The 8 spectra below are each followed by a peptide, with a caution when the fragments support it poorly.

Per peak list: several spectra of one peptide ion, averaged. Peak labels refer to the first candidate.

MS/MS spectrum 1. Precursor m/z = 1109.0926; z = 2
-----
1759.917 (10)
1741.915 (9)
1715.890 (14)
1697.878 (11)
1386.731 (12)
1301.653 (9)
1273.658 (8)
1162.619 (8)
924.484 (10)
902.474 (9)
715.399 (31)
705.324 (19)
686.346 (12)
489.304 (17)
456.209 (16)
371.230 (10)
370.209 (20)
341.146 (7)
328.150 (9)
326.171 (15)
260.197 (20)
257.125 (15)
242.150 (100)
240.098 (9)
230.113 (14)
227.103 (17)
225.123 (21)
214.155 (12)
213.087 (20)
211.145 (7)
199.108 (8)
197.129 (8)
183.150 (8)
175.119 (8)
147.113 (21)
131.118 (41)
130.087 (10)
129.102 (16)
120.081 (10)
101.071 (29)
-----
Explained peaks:
  101.071 imm. Q
  129.102 y1-H2O
  130.087 y1-NH3
  147.113 y1
  183.150 LP-CO internal
  199.108 PE-CO internal
  211.145 LP internal
  214.155 a2
  225.123 b2-NH3
  227.103 PE internal
  230.113 TQ internal
  242.150 b2
  257.125 QQ internal
  260.197 y2
  328.150 PET internal
  370.209 b3
  371.230 y3-NH3
  456.209 PETQ internal
  489.304 y4
  715.399 y6
Proposed peptide: LQQPDIVETLITLPETQLK + a potassium ion in place of a proton (+37.956 Da) (site open) (0.90)
From protein: PTS system galactitol-specific EIIA component (gatA, P69828)

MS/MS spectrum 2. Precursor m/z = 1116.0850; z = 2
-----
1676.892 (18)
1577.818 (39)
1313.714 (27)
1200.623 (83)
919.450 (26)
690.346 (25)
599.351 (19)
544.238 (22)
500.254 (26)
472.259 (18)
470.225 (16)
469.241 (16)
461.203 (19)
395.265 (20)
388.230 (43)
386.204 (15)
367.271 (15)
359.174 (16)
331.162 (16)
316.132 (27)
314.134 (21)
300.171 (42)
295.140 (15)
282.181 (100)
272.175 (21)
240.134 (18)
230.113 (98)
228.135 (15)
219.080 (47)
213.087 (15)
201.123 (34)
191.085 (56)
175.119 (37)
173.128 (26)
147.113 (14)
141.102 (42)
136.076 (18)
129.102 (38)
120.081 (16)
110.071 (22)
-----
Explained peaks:
  120.081 imm. F
  191.085 a2
  213.087 y2-NH3
  219.080 b2
  230.113 y2
  240.134 APA internal
  282.181 PAL internal
  314.134 y3-NH3
  316.132 b3
  331.162 y3
  395.265 PALL internal
  461.203 y4-NH3
  472.259 a5
  500.254 b5
  919.450 y8
Proposed peptide: M(+15.99)APALLTGN(+0.98)TIVIKPSEFTPN (0.90)
Explained intensity: 44% | Bonds covered: 6 of 20 | From protein: Lactaldehyde dehydrogenase (aldA, P25553) | Order taken from the database: M1-A2, A4-L5, L6-I13, K14-F18, P20-N21

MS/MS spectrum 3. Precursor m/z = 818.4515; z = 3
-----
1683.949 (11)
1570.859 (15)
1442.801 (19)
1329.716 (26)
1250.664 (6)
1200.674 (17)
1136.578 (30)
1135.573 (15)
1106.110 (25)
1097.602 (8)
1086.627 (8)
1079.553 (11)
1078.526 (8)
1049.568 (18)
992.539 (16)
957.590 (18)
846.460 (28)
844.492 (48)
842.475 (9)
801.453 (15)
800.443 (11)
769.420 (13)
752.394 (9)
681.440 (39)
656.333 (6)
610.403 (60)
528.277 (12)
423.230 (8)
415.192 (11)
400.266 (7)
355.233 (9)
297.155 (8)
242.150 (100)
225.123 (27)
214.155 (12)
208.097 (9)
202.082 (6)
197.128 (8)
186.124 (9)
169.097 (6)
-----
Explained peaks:
  169.097 AP internal
  202.082 SN internal
  214.155 a2
  225.123 b2-NH3
  242.150 b2
  355.233 b3
  400.266 y3
  610.403 y5
  681.440 y6
  752.394 b7-H2O
  842.475 y14++
  957.590 y8
  992.539 y17++
  1086.627 y9
  1097.602 y19-H2O++
  1200.674 y10
  1329.716 y11
  1442.801 y12
  1570.859 y13
  1683.949 y14
Proposed peptide: LQIN(+0.98)SNVLQIENELYAPIRPK (0.90) or LQINSN(+0.98)VLQIENELYAPIRPK (0.10)
Explained intensity: 58% | Bonds covered: 13 of 20 | From protein: Glutamate--cysteine ligase (gshA, P0A6W9) | Order taken from the database: L1-Q2, S5-V7, L14-Y15, P17-I18, R19-K21

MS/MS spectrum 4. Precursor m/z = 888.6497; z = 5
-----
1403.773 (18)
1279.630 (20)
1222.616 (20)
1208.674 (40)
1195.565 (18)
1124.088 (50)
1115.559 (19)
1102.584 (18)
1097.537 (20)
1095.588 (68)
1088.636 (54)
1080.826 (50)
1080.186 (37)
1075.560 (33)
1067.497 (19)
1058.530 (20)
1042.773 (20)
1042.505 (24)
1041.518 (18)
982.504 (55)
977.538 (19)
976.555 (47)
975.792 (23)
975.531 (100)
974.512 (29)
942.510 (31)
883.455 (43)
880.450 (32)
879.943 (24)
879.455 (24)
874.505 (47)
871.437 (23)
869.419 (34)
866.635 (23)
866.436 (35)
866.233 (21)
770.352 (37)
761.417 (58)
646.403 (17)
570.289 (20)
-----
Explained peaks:
  646.403 y5
  761.417 y6
  874.505 y7
  879.943 b16-H2O++
  880.450 b16-NH3++
  975.531 y8
  1041.518 b19++
  1075.560 y18++
  1080.186 b29+++
  1088.636 y9
  1097.537 b10
  1102.584 y19-NH3++
  1403.773 y12
Proposed peptide: LPYGDEPDPITHLQTVAPHHAYYYSGISDILTLDETIKR (0.90)
Explained intensity: 36% | Bonds covered: 10 of 38 | From protein: Uncharacterized protein YjjI (yjjI, P37342) | Order taken from the database: L1-I10, T11-H19, H20-A21, Y22-I27, S28-D29, E35-R39

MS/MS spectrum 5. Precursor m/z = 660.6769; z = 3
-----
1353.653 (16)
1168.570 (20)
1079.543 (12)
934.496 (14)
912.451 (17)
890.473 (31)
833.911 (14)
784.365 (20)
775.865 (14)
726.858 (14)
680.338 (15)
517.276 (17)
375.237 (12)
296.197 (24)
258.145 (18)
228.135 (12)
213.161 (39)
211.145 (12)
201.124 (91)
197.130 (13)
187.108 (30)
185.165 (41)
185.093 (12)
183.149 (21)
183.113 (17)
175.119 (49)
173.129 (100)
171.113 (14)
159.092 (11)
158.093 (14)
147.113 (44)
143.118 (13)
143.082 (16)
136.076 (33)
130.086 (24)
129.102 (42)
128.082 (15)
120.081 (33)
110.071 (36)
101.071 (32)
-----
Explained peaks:
  101.071 imm. Q
  136.076 imm. Y
  173.129 a2
  183.113 b2-H2O
  183.149 PL-CO internal
  185.165 IV-CO internal
  201.124 b2
  211.145 PL internal
  213.161 IV internal
  296.197 b3-H2O
  726.858 y13++
  775.865 y14-NH3++
  784.365 y14++
  833.911 y15++
  912.451 y7
  1168.570 y10
  1353.653 y12
Proposed peptide: LSIVDVNAGAQPLYNQQK with a sodium ion in place of a proton (+21.982 Da); the site is not settled (0.90)
From protein: Asparagine synthetase B [glutamine-hydrolyzing] (asnB, P22106)

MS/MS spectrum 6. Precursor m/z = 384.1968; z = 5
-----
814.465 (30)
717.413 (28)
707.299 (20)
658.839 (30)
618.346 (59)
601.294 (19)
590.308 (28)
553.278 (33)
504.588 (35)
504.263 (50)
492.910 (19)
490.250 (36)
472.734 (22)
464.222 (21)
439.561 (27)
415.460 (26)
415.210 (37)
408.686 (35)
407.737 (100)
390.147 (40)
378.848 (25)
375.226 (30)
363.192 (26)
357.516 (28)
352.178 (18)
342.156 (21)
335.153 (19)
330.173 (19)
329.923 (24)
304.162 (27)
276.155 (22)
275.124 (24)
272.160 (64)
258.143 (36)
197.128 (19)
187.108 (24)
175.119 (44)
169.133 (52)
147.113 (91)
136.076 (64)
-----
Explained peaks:
  147.113 y1
  169.133 PV-CO internal
  197.128 PV internal
  258.143 y2-H2O
  272.160 y7+++
  275.124 HH internal
  276.155 y2
  342.156 FGH internal
  375.226 y3
  407.737 y7++
  439.561 y12+++
  490.250 y4
  553.278 y15+++
  590.308 y11++
  601.294 b5
  618.346 y5
  658.839 y12++
  717.413 y6
  814.465 y7
Proposed peptide: MKFGHHGGNHPVKDVEK (0.99)
Explained intensity: 55% | Bonds covered: 10 of 16 | From protein: Carbamoyl phosphate synthase small chain (carA, P0A6F1) | Order taken from the database: M1-K2, F3-H5, G7-H10

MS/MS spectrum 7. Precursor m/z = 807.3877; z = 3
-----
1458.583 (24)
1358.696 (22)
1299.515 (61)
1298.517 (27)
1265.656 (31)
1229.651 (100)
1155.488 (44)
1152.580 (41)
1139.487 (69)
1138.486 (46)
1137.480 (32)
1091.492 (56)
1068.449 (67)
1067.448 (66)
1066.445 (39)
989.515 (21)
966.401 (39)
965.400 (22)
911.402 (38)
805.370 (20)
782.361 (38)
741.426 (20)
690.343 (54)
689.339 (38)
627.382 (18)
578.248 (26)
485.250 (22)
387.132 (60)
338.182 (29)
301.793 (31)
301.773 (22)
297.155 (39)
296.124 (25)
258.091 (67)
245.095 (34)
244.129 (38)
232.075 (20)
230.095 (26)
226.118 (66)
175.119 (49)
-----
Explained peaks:
  175.119 y1
  297.155 AQP internal
  338.182 y2
  578.248 y9++
  782.361 y6
  911.402 y7
  989.515 b10
  1091.492 y9-CH4SO
  1137.480 y9-H2O
  1152.580 b11
  1155.488 y9
  1265.656 b12
Proposed peptide: LNAQPHGASLYLPM(+15.99)EGLNC(+57.02)YR (0.90)
Explained intensity: 28% | Bonds covered: 7 of 20 | From protein: Aromatic-amino-acid aminotransferase (tyrB, P04693) | Order taken from the database: L1-L10, P13-M14, G16-C19

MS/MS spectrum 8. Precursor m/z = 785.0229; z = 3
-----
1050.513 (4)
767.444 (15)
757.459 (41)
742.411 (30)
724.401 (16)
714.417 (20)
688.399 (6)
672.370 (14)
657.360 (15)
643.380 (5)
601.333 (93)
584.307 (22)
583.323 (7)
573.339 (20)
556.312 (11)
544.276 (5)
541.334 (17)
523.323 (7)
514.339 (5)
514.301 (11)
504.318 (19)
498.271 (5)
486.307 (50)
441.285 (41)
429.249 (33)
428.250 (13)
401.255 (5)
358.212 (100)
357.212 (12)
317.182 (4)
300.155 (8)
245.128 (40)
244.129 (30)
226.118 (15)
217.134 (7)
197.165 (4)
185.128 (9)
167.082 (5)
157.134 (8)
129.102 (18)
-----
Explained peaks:
  129.102 y1-H2O
  1050.513 y9
Proposed peptide: MMC(+57.02)ANPQLN(+0.98)ELDNTISEMLK (0.30) or MMC(+57.02)AN(+0.98)PQLNELDNTISEMLK (0.25)

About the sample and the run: The material is from Escherichia coli. Precursors were fragmented using HCD.